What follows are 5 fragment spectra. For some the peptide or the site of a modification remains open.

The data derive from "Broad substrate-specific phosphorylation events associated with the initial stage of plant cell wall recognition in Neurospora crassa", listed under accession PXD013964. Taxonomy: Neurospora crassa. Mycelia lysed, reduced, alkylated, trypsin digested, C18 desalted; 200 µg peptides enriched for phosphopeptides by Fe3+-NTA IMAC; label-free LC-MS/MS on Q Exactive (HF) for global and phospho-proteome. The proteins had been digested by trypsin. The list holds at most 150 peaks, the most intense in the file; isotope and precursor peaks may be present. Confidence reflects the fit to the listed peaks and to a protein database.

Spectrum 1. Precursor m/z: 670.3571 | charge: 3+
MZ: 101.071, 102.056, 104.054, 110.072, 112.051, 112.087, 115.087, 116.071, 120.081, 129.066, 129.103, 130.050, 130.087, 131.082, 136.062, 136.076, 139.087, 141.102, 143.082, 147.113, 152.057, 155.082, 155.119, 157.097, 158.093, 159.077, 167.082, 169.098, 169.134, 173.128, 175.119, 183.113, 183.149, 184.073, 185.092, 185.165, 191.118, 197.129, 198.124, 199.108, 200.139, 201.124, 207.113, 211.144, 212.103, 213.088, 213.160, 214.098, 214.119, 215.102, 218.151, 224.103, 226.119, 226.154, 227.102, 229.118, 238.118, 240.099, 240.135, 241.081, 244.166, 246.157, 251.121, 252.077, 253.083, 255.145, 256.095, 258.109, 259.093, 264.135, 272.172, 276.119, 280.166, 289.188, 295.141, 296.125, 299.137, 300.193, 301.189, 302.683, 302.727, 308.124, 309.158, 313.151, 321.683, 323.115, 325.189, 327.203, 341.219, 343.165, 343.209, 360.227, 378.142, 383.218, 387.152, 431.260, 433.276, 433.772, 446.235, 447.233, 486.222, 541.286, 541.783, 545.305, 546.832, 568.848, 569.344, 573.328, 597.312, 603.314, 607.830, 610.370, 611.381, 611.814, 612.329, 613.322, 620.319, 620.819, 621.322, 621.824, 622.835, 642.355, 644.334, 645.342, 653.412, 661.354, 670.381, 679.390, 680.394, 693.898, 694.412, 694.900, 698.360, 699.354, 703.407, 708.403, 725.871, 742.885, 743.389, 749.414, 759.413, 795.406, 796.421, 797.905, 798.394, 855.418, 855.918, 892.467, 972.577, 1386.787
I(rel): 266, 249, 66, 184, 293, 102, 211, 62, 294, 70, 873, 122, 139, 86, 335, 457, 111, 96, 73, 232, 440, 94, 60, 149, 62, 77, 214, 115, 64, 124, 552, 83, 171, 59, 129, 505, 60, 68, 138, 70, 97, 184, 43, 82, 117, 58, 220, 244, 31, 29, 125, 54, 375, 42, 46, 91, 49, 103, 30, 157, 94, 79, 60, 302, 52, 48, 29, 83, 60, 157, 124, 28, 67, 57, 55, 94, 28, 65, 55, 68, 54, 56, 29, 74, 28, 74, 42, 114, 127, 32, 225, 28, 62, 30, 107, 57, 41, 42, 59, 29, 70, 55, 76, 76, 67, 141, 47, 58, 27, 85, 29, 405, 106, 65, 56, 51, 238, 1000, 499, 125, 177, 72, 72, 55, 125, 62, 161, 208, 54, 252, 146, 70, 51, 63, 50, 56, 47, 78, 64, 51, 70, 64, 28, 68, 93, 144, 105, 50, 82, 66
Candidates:
#1 VISPQPTGGGPLKS(+79.97)PGLPAR (80%)
#2 VISPQPT(+79.97)GGGPLKSPGLPAR (5%)
Positional isomers that this scan does not fully resolve.
Assignments (top candidate): 101.071 [Q immonium], 112.087 [R-NH3 immonium], 158.093 [y1-NH3], 175.119 [y1], 185.165 [a2], 213.160 [b2], 246.157 [y2], 300.193 [b3], 343.209 [y3], 610.370 [y6], 679.390 [y7-H3PO4], 680.394 [y7-H3PO4 isotope], 693.898 [y15-H3PO4++], 742.885 [y15++], 743.389 [y15++ isotope], 797.905 [y16-H2O++], 798.394 [y16-NH3++], 1386.787 [y15-H3PO4]

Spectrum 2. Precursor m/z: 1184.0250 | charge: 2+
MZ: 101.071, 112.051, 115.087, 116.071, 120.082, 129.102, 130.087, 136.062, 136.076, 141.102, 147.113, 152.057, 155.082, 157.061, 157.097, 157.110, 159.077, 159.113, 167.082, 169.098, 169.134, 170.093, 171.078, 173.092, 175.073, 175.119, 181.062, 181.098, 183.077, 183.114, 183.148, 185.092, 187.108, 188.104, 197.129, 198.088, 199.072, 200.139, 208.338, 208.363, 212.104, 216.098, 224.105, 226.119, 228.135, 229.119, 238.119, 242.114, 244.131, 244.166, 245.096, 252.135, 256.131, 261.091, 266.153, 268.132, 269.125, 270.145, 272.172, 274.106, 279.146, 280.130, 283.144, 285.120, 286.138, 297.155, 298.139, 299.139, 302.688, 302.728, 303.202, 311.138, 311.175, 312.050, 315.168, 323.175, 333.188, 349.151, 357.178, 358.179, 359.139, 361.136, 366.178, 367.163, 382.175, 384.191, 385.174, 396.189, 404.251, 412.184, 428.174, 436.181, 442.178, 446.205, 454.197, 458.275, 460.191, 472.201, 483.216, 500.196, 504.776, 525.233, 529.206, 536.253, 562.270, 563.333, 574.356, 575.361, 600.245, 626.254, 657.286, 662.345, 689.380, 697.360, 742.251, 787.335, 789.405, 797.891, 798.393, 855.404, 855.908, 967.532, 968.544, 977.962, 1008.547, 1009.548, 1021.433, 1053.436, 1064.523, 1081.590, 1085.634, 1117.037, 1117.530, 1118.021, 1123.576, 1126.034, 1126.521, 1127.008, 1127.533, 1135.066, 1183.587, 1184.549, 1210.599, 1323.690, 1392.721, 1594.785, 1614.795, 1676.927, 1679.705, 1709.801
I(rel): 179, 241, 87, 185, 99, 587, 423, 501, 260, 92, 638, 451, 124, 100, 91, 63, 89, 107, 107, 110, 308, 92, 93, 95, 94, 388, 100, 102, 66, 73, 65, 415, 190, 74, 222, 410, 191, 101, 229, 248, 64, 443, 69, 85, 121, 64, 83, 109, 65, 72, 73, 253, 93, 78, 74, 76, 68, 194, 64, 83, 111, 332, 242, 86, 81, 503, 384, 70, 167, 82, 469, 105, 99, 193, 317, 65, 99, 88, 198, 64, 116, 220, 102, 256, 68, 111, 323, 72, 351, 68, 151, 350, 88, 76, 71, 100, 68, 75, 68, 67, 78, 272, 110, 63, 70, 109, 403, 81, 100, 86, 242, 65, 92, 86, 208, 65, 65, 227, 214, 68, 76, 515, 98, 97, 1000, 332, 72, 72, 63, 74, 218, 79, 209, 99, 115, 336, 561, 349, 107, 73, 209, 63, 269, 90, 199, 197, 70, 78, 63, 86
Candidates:
#1 QSVSSADSDS(+79.97)LSDYRDGLTGVK (80%)
#2 QSVSSADS(+79.97)DSLSDYRDGLTGVK (20%)
Positional isomers that this scan does not fully resolve.
Assignments (top candidate): 101.071 [a1], 129.102 [y1-H2O], 130.087 [y1-NH3], 136.076 [Y immonium], 147.113 [y1], 188.104 [a2], 198.088 [b2-H2O], 199.072 [b2-NH3], 216.098 [b2], 274.106 [internal SAD], 286.138 [internal DGL], 297.155 [b3-H2O], 298.139 [b3-NH3], 299.139 [b3-NH3 isotope], 303.202 [y3], 315.168 [b3], 361.136 [internal SSAD], 384.191 [b4-H2O], 385.174 [b4-NH3], 404.251 [y4], 472.201 [b5-NH3], 574.356 [y6], 575.361 [y6 isotope], 657.286 [b7-H2O], 662.345 [y12++], 689.380 [y7], 797.891 [y15-H3PO4++], 798.393 [y15-H3PO4++ isotope], 855.404 [y16-H3PO4++], 855.908 [y16-H3PO4++ isotope], 977.962 [y19-H3PO4++], 1008.547 [y9], 1009.548 [y9 isotope], 1123.576 [y10], 1210.599 [y11], 1323.690 [y12], 1392.721 [y13-H3PO4], 1594.785 [y15-H3PO4], 1709.801 [y16-H3PO4]

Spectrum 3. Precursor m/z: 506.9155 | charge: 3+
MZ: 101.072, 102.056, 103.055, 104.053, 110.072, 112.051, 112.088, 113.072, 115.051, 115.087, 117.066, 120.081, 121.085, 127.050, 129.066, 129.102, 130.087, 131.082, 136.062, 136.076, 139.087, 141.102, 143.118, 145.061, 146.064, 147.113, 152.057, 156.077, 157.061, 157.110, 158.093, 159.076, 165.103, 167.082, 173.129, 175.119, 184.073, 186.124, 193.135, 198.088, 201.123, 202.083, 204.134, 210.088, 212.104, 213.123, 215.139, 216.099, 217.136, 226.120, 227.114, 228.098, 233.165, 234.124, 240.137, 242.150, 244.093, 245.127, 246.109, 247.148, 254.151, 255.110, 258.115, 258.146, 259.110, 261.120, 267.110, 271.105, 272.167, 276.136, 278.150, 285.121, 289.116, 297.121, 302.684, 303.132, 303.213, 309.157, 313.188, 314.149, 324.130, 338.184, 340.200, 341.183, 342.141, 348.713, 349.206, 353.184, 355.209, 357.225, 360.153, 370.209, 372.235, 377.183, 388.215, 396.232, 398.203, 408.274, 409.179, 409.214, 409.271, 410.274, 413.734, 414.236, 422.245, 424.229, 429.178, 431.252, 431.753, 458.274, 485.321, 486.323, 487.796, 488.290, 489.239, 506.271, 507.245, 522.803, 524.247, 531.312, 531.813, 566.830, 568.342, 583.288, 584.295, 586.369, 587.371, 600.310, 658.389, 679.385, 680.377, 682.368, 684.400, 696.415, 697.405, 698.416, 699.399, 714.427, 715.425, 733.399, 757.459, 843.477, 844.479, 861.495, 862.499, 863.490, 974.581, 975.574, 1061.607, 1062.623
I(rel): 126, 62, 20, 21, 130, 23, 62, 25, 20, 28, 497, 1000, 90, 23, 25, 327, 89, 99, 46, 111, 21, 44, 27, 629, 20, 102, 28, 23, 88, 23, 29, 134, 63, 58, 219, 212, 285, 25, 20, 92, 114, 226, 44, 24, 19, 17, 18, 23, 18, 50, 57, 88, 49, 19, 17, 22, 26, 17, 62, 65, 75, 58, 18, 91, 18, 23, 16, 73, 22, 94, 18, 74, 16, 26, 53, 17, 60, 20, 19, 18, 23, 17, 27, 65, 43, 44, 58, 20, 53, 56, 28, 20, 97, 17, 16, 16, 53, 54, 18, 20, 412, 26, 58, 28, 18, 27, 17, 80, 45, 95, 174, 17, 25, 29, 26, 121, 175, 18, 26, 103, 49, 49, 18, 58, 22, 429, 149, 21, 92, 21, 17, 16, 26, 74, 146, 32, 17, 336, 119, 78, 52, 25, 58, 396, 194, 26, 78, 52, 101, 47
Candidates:
#1 SGGSASLFQTLS(+79.97)RK (99%)
Assignments: 101.072 [Q immonium], 112.088 [R-NH3 immonium], 115.051 [internal GG], 117.066 [a2], 120.081 [F immonium], 121.085 [F immonium isotope], 127.050 [b2-H2O], 129.102 [y1-H2O], 130.087 [y1-NH3], 131.082 [internal SA-CO], 145.061 [b2], 146.064 [b2 isotope], 147.113 [y1], 159.076 [internal SA], 173.129 [internal SL-CO], 184.073 [b3-H2O], 198.088 [internal GSA-H2O], 201.123 [internal SL], 202.083 [b3], 215.139 [internal TL], 216.099 [internal GSA], 228.098 [internal SAS-H2O], 246.109 [internal SAS], 261.120 [a4], 271.105 [b4-H2O], 276.136 [internal FQ], 289.116 [b4], 303.132 [internal GSAS], 303.213 [y2], 342.141 [b5-H2O], 360.153 [b5], 372.235 [y3-H3PO4], 377.183 [internal FQT], 429.178 [b6-H2O], 431.252 [y7-H3PO4++], 431.753 [y7-H3PO4++ isotope], 485.321 [y4-H3PO4], 486.323 [y4-H3PO4 isotope], 487.796 [y8-H3PO4++], 531.312 [y9-H3PO4++], 531.813 [y9-H3PO4++ isotope], 566.830 [y10-H3PO4++], 583.288 [y4], 584.295 [y4 isotope], 586.369 [y5-H3PO4], 587.371 [y5-H3PO4 isotope], 714.427 [y6-H3PO4], 715.425 [y6-H3PO4 isotope], 861.495 [y7-H3PO4], 862.499 [y7-H3PO4 isotope], 974.581 [y8-H3PO4], 1061.607 [y9-H3PO4]

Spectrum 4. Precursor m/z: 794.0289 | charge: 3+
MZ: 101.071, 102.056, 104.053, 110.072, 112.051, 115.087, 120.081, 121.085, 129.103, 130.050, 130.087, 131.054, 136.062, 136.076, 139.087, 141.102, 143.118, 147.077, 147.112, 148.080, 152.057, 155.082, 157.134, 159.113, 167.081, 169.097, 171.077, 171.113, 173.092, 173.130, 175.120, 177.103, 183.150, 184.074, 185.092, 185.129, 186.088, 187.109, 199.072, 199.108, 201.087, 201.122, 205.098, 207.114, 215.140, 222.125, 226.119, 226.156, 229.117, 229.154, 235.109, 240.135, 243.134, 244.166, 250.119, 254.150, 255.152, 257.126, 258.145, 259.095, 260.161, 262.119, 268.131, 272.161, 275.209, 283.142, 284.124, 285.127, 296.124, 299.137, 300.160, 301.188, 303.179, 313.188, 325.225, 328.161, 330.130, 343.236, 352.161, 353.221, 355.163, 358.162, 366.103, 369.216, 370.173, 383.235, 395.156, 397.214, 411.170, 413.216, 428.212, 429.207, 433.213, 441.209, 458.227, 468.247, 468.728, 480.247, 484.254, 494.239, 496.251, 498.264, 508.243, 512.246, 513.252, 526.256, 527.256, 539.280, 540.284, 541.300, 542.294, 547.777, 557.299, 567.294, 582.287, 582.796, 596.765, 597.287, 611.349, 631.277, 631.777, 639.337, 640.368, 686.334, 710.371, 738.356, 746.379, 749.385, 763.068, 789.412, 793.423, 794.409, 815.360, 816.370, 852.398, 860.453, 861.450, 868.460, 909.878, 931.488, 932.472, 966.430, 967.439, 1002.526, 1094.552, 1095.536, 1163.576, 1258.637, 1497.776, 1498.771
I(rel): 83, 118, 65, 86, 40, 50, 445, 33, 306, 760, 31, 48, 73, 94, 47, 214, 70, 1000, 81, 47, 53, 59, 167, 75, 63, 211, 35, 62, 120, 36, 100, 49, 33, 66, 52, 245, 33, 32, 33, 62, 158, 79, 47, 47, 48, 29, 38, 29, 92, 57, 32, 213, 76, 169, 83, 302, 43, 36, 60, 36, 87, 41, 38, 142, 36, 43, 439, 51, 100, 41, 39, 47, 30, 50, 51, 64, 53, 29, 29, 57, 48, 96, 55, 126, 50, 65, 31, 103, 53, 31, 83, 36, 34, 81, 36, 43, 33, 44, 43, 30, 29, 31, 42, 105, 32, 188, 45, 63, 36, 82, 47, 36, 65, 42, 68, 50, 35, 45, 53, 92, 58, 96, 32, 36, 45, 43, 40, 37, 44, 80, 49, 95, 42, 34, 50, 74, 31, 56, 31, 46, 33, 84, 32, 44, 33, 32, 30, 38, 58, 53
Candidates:
#1 IAPADIELPTS(+79.97)PENNVLDS(+79.97)PK (85%)
Assignments: 102.056 [E immonium], 129.103 [y1-H2O], 130.087 [y1-NH3], 147.112 [y1], 157.134 [a2], 185.129 [b2], 226.156 [y2-H2O], 244.166 [y2], 313.188 [y3-H3PO4], 325.225 [a4], 353.221 [b4], 411.170 [y3], 428.212 [y4-H3PO4], 468.247 [b5], 541.300 [y5-H3PO4], 547.777 [y10-H3PO4++], 596.765 [y10++], 631.277 [y11-H3PO4++], 631.777 [y11-H3PO4++ isotope], 640.368 [y6-H3PO4], 710.371 [b7], 738.356 [y6], 852.398 [y7], 868.460 [y8-H3PO4], 966.430 [y8], 967.439 [y8 isotope], 1094.552 [y10-H3PO4]

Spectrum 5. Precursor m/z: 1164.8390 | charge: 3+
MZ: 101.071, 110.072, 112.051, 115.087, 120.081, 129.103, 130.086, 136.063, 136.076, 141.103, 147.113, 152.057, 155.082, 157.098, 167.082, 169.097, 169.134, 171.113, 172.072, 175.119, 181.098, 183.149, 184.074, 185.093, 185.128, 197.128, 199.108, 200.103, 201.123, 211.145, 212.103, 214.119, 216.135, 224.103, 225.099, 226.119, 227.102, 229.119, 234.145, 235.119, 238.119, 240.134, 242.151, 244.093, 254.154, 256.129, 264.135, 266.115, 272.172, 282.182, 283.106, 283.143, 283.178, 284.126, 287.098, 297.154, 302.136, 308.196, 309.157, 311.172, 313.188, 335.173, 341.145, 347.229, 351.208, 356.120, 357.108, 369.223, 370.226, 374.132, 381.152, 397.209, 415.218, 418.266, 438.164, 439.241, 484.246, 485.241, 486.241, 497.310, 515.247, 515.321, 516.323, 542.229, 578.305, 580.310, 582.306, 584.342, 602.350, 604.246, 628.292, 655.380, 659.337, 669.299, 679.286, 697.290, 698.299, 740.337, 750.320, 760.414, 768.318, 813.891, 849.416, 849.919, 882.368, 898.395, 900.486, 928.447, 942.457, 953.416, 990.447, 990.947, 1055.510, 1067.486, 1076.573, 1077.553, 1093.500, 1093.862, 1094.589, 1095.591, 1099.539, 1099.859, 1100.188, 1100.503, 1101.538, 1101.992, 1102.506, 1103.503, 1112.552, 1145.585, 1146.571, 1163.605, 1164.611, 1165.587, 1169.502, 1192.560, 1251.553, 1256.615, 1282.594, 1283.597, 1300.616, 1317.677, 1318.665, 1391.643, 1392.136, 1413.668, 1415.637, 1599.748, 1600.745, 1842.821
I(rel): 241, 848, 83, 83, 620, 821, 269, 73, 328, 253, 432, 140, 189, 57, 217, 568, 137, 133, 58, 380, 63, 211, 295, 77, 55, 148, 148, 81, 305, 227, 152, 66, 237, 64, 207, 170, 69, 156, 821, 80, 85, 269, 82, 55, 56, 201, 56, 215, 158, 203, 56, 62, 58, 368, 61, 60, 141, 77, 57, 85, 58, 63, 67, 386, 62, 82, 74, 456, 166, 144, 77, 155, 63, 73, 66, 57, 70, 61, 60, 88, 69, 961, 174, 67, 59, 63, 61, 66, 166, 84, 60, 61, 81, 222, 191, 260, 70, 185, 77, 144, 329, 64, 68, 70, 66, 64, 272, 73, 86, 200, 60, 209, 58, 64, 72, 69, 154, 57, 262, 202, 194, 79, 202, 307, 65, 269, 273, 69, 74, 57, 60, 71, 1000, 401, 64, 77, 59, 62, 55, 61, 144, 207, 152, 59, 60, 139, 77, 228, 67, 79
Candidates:
#1 GNDSVSHANAFSLLADAGDHPGS(+79.97)PPS(+79.97)ASASPALSK (90%)
#2 GNDSVSHANAFSLLADAGDHPGS(+79.97)PPSAS(+79.97)ASPALSK (10%)
Positional isomers that this scan does not fully resolve.
Assignments (top candidate): 110.072 [H immonium], 120.081 [F immonium], 129.103 [y1-H2O], 130.086 [y1-NH3], 141.103 [internal PA-CO], 147.113 [y1], 155.082 [internal PG], 157.098 [internal SP-CO], 167.082 [internal SP-H2O], 169.097 [internal PA], 172.072 [b2], 185.093 [internal SP], 185.128 [internal LA], 201.123 [y4-NH3++], 216.135 [y2-H2O], 225.099 [internal SH], 234.145 [y2], 235.119 [internal HP], 238.119 [internal ASP-H2O], 244.093 [internal DAG], 256.129 [internal ASP], 282.182 [internal PAL], 284.126 [internal DSV-H2O], 287.098 [b3], 302.136 [internal DSV], 347.229 [y3], 356.120 [b4-H2O], 357.108 [b4-NH3], 374.132 [b4], 381.152 [internal AGDH], 418.266 [y4], 497.310 [y5-H2O], 515.321 [y5], 516.323 [y5 isotope], 542.229 [b6-H2O], 584.342 [y6-H2O], 602.350 [y6], 655.380 [y7-H2O], 669.299 [a7], 679.286 [b7-H2O], 697.290 [b7], 698.299 [b7 isotope], 740.337 [a8], 750.320 [b8-H2O], 760.414 [y8], 768.318 [b8], 882.368 [b9], 898.395 [y19-H3PO4++], 900.486 [y10-H3PO4], 953.416 [b10], 990.447 [b20++], 1067.486 [b22++], 1094.589 [y12-H3PO4], 1095.591 [y12-H3PO4 isotope], 1101.992 [b23-H3PO4++], 1169.502 [b12-H2O], 1192.560 [y12], 1282.594 [b13-H2O], 1283.597 [b13-H2O isotope], 1413.668 [b14], 1415.637 [y15-H3PO4], 1599.748 [b16], 1600.745 [b16 isotope], 1842.821 [b19]